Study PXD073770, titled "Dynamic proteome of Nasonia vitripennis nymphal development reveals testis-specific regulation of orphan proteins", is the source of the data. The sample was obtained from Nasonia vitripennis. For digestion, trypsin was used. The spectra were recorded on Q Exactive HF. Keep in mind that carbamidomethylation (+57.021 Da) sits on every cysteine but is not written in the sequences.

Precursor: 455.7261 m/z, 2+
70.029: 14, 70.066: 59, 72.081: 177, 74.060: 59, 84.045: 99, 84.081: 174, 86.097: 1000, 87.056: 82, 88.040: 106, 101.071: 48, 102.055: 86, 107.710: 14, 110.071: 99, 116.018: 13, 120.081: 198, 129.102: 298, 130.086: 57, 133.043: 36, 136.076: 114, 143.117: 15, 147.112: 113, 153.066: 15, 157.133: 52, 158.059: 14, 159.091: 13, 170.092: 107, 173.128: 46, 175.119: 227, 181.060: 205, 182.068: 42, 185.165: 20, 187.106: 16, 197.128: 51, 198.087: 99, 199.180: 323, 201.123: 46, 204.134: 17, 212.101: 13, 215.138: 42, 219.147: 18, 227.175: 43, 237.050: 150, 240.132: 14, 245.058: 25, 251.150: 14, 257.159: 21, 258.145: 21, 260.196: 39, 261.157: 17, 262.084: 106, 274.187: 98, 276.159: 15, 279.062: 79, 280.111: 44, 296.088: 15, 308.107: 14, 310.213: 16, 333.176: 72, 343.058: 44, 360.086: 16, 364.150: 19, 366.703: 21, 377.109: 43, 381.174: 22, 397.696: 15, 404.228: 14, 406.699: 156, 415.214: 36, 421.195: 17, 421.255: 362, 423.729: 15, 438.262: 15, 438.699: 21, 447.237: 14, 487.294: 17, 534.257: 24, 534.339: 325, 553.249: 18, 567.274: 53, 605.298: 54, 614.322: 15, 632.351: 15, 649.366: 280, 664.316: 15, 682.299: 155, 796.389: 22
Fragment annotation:
72.081 → imm V
86.097 → imm L/I
87.056 → a1
88.040 → imm D
120.081 → imm F
175.119 → y1
198.087 → b2-64
245.058 → b2-17
257.159 → y2-17
261.157 → internal IF
262.084 → b2
274.187 → y2
360.086 → b3-17
377.109 → b3
404.228 → y3-17
421.255 → y3
423.729 → precursor-64(2+)
534.339 → y4
649.366 → y5
Top hit: NM[+15.9949]DIFVR (confidence 99%)
PTMs: oxidation on M2
Elemental formula: C39H63N11O12S
Error: -0.2 ppm
Explained intensity: 47%
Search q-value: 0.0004
Precursor neutral mass: 909.438 Da
Residues whose order the peaks leave open: N1-M2